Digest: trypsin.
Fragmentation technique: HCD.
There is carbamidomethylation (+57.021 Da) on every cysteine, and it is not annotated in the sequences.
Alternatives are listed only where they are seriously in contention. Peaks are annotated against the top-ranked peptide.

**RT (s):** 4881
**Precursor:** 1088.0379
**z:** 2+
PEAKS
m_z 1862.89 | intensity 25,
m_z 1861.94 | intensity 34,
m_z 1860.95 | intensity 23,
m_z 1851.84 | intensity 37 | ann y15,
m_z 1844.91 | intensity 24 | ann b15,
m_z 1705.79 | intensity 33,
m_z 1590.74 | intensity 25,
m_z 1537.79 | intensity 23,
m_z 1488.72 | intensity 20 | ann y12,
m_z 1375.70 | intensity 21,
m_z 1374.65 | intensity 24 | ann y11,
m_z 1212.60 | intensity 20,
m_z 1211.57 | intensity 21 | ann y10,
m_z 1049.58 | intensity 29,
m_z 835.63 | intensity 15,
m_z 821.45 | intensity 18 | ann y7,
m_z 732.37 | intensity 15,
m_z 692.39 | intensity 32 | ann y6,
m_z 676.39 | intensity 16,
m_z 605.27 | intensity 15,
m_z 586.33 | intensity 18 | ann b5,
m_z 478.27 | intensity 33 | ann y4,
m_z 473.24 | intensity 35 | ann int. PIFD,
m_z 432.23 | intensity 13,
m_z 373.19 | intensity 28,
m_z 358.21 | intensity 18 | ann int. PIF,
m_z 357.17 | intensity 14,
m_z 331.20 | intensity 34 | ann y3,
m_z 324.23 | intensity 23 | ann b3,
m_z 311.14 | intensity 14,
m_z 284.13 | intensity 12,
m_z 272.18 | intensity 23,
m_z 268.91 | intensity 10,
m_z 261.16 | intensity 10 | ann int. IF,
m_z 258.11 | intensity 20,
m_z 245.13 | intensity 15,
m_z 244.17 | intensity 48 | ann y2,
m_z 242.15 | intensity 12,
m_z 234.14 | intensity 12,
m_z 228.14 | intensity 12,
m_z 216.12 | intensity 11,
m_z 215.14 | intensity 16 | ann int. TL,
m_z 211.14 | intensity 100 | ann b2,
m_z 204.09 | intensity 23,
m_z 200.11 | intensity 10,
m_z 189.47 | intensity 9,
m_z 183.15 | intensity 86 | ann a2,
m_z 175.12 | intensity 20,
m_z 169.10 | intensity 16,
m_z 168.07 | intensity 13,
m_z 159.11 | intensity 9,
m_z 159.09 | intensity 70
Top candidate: LPIFDTNYNFEETLFSPK
Confidence: 0.99
Mods: none | Formula: C103H147N21O31 | Mass error: +1.9 ppm | Bonds covered: 11 of 17 | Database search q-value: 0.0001